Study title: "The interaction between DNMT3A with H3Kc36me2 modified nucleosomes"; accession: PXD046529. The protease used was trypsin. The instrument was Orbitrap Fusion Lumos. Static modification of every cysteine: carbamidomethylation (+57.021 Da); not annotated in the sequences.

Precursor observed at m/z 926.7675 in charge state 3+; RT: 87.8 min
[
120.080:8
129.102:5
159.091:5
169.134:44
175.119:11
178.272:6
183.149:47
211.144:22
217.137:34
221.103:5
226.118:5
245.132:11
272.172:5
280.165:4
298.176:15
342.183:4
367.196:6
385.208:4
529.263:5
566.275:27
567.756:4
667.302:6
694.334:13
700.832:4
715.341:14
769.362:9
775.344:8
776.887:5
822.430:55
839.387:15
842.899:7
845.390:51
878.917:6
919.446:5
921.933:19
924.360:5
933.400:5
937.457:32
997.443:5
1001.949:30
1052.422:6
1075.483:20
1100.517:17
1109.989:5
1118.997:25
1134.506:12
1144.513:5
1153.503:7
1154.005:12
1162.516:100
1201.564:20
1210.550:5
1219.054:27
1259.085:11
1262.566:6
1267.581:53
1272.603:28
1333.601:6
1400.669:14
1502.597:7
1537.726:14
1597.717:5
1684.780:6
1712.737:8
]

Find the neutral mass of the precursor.
From (m/z − 1.00728) × 3 we get 2777.281 Da.

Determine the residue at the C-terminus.
Arginine, R.

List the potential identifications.
- LMPLSSFCSAFHQATYN(+0.98)KQPMYR - firm

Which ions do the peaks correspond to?
imm. F: 120.080
y1: 175.119
internal PL-CO: 183.149
internal PL: 211.144
a2: 217.137
internal QP: 226.118
b2: 245.132
internal PLS-H2O: 280.165
internal PLS: 298.176
b3: 342.183
internal PLSS: 385.208
y4: 566.275
y5: 694.334
y11++: 700.832
y12++: 769.362
y6: 822.430
y13++: 842.899
y21+++: 845.390
y15++: 921.933
y7: 937.457
y16++: 1001.949
y17++: 1075.483
y8: 1100.517
y18-H2O++: 1109.989
y18++: 1118.997
y19-H2O++: 1153.503
y19-NH3++: 1154.005
y19++: 1162.516
y9: 1201.564
y20-NH3++: 1210.550
y20++: 1219.054
y21++: 1267.581
y10: 1272.603
y11: 1400.669
y12: 1537.726
y13: 1684.780